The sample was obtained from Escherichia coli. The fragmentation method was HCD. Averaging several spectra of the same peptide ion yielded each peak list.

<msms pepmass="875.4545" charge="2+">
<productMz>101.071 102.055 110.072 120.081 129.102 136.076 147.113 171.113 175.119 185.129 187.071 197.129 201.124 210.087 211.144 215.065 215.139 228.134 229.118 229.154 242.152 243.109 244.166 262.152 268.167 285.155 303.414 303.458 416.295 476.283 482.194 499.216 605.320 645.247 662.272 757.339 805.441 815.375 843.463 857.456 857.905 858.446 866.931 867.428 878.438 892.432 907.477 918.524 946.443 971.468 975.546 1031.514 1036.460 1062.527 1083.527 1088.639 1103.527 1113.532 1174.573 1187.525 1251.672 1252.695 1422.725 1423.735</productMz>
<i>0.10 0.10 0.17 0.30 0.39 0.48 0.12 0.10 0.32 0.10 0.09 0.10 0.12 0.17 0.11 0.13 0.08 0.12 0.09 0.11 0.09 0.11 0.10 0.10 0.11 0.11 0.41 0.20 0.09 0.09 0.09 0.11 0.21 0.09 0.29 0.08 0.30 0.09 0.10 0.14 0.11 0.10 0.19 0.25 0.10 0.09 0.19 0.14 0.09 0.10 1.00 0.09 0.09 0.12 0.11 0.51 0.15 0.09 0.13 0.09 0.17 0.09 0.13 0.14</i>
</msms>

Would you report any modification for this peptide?
Yes, modified as follows: acetylation on the N-terminus.

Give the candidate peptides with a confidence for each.
(ac)-GDIGNYLGLTVETISR
Match confidence: 99%

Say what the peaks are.
immonium E 102.055, immonium Y 136.076, int IG 171.113, y1 175.119, a2 187.071, int LT-H2O 197.129, int TV 201.124, b2 215.065, int LT 215.139, int DI 229.118, y2 262.152, int IGN 285.155, y4 476.283, b5-NH3 482.194, b5 499.216, y5 605.320, b6-NH3 645.247, b6 662.272, b7-H2O 757.339, y7 805.441, b8-NH3 815.375, parent-NH3++ 866.931, parent-NH3++ isotope 867.428, y8 918.524, y9 975.546, y10 1088.639, y11 1251.672, y11 isotope 1252.695, y13 1422.725, y13 isotope 1423.735

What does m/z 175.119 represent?
The peak at m/z 175.119 comes from y1, that is, the last residue (R), charge 1+.